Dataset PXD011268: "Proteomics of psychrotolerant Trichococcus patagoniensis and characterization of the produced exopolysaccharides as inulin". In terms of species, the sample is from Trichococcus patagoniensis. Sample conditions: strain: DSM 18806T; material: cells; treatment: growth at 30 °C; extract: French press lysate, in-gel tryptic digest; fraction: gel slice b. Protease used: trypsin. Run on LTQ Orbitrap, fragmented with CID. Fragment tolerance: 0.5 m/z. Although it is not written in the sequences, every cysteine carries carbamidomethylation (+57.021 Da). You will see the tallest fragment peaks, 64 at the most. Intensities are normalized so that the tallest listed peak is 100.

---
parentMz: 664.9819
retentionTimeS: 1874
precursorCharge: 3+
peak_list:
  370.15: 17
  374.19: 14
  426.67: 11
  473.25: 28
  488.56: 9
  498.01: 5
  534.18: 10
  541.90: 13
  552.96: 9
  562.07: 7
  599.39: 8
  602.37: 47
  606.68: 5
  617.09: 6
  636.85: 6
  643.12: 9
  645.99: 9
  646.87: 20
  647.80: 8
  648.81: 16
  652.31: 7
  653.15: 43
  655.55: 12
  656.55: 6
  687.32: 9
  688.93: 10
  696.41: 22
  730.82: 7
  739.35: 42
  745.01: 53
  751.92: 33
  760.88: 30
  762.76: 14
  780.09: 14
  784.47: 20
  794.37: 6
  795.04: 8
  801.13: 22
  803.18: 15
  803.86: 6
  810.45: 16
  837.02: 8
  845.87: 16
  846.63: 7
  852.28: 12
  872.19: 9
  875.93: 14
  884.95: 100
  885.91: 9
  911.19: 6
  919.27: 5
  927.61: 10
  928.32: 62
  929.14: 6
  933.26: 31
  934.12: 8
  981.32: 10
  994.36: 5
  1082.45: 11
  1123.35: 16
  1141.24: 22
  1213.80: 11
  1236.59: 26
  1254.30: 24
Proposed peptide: HSYQTYMTELHEVAAGR
Match confidence: almost certain
Mods: none; Calculated mass: 1991.9160 Da; Bonds covered: 13 of 16; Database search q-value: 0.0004; Source protein: NADH:ubiquinone reductase (non-electrogenic) (C8U37_11119, A0A2T5IJB6); Position in protein: 40-56; Observed mass: 1991.924 Da; Order taken from the database: Q4-T5, A15-R17
Ion assignments: 370.15 = y(7)²⁺ or b(3)-H2O | 374.19 = y(4) | 426.67 = y(8)²⁺ | 473.25 = y(5) | 541.90 = y(10)²⁺ | 562.07 = b(9)-H2O²⁺ | 602.37 = y(6) | 617.09 = b(5) | 687.32 = b(11)-H2O²⁺ | 688.93 = y(12)²⁺ | 696.41 = b(11)²⁺ | 739.35 = y(7) or y(13)²⁺ | 751.92 = b(12)-H2O²⁺ | 760.88 = b(12)²⁺ | 780.09 = b(6) | 794.37 = y(14)-H2O²⁺ | 803.18 = y(14)²⁺ | 810.45 = b(13)²⁺ | 845.87 = b(14)²⁺ | 852.28 = y(8) | 875.93 = y(15)-H2O²⁺ | 884.95 = y(15)²⁺ | 911.19 = b(7) | 919.27 = y(16)-H2O²⁺ | 928.32 = y(16)²⁺ | 981.32 = y(9) | 994.36 = b(8)-H2O | 1082.45 = y(10) | 1123.35 = b(9)-H2O | 1141.24 = b(9) | 1254.30 = b(10)